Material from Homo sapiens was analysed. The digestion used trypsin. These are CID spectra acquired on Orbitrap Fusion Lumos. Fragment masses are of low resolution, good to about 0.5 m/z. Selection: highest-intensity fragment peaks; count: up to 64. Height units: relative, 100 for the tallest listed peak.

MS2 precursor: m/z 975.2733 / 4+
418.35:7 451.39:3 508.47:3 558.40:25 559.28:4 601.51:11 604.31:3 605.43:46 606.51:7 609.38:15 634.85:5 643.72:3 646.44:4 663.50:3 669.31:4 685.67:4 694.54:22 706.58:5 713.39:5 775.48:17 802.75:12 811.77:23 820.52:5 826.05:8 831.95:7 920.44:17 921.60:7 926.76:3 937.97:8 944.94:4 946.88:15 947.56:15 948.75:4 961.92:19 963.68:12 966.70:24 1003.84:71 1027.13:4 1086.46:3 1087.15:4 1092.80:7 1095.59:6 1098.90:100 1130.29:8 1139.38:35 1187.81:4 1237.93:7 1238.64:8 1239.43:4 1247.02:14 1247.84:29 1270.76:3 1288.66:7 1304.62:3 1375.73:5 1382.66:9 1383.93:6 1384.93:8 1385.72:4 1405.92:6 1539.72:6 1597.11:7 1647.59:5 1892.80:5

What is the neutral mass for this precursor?
That works out to 3897.064 Da: (m/z − 1.00728) × 4.

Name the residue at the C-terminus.
Lysine [K].

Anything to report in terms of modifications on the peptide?
Yep: a TMTpro tag on the N-terminus, a TMTpro tag on K14 and a TMTpro tag on K29.

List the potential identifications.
{"[TMTpro]-GTDDLNPVTSTPAK[TMTpro]PSSPPPEFSFNTPGK[TMTpro]": "99%"}

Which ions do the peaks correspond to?
451.39 [y1], 508.47 [y2], 601.51 [y8²⁺], 605.43 [y3], 606.51 [y3 M+1], 609.38 [b9²⁺], 706.58 [y4], 811.77 [y12²⁺], 820.52 [y5], 826.05 [y18-H2O³⁺], 831.95 [y18³⁺], 920.44 [b6], 921.60 [b6 M+1], 937.97 [y15-H2O²⁺], 946.88 [y15²⁺], 1003.84 [b14²⁺], 1095.59 [b16²⁺], 1130.29 [b17-H2O²⁺], 1139.38 [b17²⁺], 1187.81 [b18²⁺], 1247.02 [y18²⁺], 1288.66 [y19-H2O²⁺], 1304.62 [b10], 1382.66 [y21-H2O²⁺], 1539.72 [b24²⁺], 1597.11 [b25²⁺], 1647.59 [b26²⁺], 1892.80 [y15]

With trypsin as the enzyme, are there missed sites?
No missed sites.

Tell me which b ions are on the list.
b6, b9, b10, b14, b16, b17, b18, b24, b25 and b26.

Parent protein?
Zinc transporter 6 (SLC30A6, Q6NXT4), residues 366 to 394.